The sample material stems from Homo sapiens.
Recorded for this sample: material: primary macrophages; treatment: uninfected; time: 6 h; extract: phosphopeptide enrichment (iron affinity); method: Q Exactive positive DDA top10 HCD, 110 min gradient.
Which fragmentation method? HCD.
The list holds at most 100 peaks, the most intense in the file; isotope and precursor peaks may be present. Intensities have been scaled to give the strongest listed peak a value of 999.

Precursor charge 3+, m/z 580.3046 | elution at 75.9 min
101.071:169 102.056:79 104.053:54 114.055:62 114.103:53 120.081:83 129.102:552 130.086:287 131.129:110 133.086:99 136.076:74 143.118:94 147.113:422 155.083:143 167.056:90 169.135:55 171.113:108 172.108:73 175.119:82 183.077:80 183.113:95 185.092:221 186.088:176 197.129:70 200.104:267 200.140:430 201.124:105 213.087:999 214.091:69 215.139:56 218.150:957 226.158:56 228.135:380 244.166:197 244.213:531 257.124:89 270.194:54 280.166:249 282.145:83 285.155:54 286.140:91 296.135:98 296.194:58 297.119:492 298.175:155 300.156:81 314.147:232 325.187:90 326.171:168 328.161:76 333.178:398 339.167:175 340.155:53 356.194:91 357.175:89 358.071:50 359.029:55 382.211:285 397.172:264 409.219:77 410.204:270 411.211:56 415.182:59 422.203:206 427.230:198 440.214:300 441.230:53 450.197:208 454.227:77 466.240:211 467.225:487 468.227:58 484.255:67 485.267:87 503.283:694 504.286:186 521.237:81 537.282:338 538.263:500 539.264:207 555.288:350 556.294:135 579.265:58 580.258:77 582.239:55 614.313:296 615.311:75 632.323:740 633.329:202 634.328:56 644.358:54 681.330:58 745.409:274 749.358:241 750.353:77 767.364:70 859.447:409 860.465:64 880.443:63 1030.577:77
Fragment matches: a1 at 101.071, E immonium at 102.056, y1-H2O at 129.102, y1-NH3 at 130.086, internal LG-CO at 143.118, y1 at 147.113, internal LG at 171.113, a2 at 172.108, b2-NH3 at 183.077, internal PD-CO at 185.092, internal AN at 186.088, b2 at 200.104, y2-H2O at 200.140, y2-NH3 at 201.124, internal PD at 213.087, internal PD isotope at 214.091, y2 at 218.150, internal NL at 228.135, internal IEG-H2O at 282.145, internal NLG at 285.155, internal GLD at 286.140, b3-H2O at 296.135, b3-NH3 at 297.119, internal IEG at 300.156, b3 at 314.147, internal PDI at 326.171, y3 at 333.178, internal NIE-H2O at 339.167, internal ANLG at 356.194, internal NIE at 357.175, b4-H2O at 409.219, b4-NH3 at 410.204, b4-NH3 isotope at 411.211, internal EGLD at 415.182, b4 at 427.230, internal PDIN at 440.214, b5-H2O at 466.240, b5-NH3 at 467.225, b5-NH3 isotope at 468.227, b5 at 484.255, y5-H2O at 485.267, y5 at 503.283, y5 isotope at 504.286, b6-H2O at 537.282, b6-NH3 at 538.263, b6-NH3 isotope at 539.264, b6 at 555.288, b6 isotope at 556.294, y6-H2O at 614.313, y6-H2O isotope at 615.311, y6 at 632.323, y6 isotope at 633.329, y6 2nd isotope at 634.328, y7 at 745.409, b8-H2O at 749.358, b8 at 767.364, y8 at 859.447, b9 at 880.443
Match: QANLGAPDINIEGLDAK
Conf.: 0.99
Chemical formula: C74H123N21O27; Theoretical neutral mass: 1737.8897 Da; Bonds covered: 13 of 16; Species: Homo sapiens; Measured neutral mass: 1737.892 Da; Residues the ladder does not order: Q1-A2, P7-D8, G13-L14